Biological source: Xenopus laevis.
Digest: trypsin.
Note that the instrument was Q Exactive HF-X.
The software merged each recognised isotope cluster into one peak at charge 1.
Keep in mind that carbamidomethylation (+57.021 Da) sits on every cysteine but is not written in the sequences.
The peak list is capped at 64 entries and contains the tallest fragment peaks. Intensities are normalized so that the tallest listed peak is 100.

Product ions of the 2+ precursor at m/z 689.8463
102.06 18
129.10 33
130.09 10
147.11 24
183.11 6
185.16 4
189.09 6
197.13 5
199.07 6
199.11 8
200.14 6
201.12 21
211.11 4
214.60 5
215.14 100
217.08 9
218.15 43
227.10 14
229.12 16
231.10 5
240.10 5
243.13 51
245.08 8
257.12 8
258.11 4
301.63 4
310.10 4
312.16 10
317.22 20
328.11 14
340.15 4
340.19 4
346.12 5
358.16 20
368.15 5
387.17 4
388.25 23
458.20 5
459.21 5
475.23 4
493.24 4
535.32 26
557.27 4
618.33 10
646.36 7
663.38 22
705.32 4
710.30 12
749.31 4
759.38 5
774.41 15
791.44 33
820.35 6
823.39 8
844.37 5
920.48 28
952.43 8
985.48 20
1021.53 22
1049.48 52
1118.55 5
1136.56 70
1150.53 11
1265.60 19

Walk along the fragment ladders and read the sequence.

The precursor's neutral mass is 1377.678 Da, given m/z 689.8463 and charge 2+.

The y-ion series, read from the C-terminus, with a start of 19.018 (water plus a proton):
y1 147.11: +128.09 = K
y2 218.15: +71.04 = A
y3 317.22: +99.07 = V
y4 388.25: +71.03 = A
y5 535.32: +147.07 = F
y6 663.38: +128.06 = Q
y7 791.44: +128.06 = Q
y8 920.48: +129.04 = E
y9 1021.53: +101.05 = T
y10 1136.56: +115.03 = D
y11 1265.60: +129.04 = E
The gap from the last y ion to the whole peptide (MH+) is 113.09, which corresponds to L/I

For the b series, read from the N-terminus and start from a proton (1.007):
b2 243.13: +242.12 = tentatively E + L/I, or K + N, order unknown
b3 358.16: +115.03 = D
b4 459.21: +101.05 = T
b(n) 844.37: +385.16 = a stretch of undetermined residues

matched_peptide = LEDTEQQFAVAK; calculated_mass = 1377.678 Da. Telling L from I takes more than these masses.

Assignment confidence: near certain
Labelled peaks: [(147.11, "y1"), (218.15, "y2"), (317.22, "y3"), (388.25, "y4"), (535.32, "y5"), (663.38, "y6"), (791.44, "y7"), (920.48, "y8"), (1021.53, "y9"), (1136.56, "y10"), (1265.60, "y11"), (243.13, "b2"), (358.16, "b3"), (459.21, "b4"), (844.37, "b7"), (129.10, "y1-H2O"), (130.09, "y1-NH3"), (200.14, "y2-H2O"), (201.12, "y2-NH3"), (646.36, "y6-NH3"), (774.41, "y7-NH3"), (1118.55, "y10-H2O"), (340.15, "b3-H2O"), (215.14, "a2"), (189.09, "internal DT-CO"), (199.07, "internal DT-H2O"), (217.08, "internal DT"), (231.10, "internal TE"), (240.10, "internal EQ-H2O"), (245.08, "internal ED"), (257.12, "internal QQ"), (258.11, "internal EQ"), (328.11, "internal EDT-H2O"), (346.12, "internal EDT"), (475.23, "internal QQFA"), (102.06, "immonium E")]